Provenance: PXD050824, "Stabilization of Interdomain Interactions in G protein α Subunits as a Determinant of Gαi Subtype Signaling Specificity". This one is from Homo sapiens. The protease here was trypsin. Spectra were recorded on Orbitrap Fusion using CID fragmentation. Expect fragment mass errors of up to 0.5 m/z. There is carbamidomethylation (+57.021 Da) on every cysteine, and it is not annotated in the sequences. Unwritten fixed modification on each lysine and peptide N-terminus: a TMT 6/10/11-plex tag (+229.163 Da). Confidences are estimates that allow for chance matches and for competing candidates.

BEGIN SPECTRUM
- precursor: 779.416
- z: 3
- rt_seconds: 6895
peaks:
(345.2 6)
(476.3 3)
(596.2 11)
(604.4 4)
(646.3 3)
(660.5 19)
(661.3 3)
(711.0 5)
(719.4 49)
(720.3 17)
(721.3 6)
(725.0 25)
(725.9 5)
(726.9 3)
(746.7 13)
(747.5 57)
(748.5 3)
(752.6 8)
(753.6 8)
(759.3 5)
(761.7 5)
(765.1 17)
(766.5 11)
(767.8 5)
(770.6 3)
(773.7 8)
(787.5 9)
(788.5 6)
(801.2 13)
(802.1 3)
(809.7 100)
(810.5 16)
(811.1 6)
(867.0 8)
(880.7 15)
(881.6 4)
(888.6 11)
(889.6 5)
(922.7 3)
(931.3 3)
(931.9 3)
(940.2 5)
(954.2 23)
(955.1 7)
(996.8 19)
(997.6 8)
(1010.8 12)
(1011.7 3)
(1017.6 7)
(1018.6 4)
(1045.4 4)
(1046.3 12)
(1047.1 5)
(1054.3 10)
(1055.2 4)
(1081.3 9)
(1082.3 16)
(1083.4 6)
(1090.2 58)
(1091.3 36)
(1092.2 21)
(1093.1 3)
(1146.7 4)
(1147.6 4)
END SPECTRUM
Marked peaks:
* 787.5 = y7
* 888.6 = y8 +T
* 1017.6 = y9 +E
* 1146.7 = y10 +E
* 752.6 = y11^2 +K
* 809.7 = y12^2 +N
* 867.0 = y13^2 +D
* 931.3 = y14^2 +Q
* 996.8 = y15^2 +M
* 345.2 = b1 +D
* 476.3 = b2 +M
* 604.4 = b3 +Q
* 719.4 = b4 +D
* 596.2 = b6^2 +NK
* 660.5 = b7^2 +E
* 725.0 = b8^2 +E
* 880.7 = b11^2 +TPL
* 954.2 = b12^2 +F
* 1010.8 = b13^2 +L
* 1046.3 = b14^2 +A
* 766.5 = b9-H2O^2
* 773.7 = p-H2O^3
* 720.3 = b4 13C
* 788.5 = y7 13C
* 889.6 = y8 13C
* 1018.6 = y9 13C
Match: DMQDNKEETPLFLAAR
Match probability: 0.99
Other contenders: none in contention
PTMs: only the fixed ones; Elemental formula: C96[13C]8H168N24[15N]2O32S; Theoretical neutral mass: 2335.2248 Da; Explained intensity: 51%; Bond coverage: 13 of 15; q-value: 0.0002; Protein match: Neurogenic locus notch homolog protein 2 (NOTCH2, Q04721); Organism: Homo sapiens; Precursor neutral mass: 2335.226 Da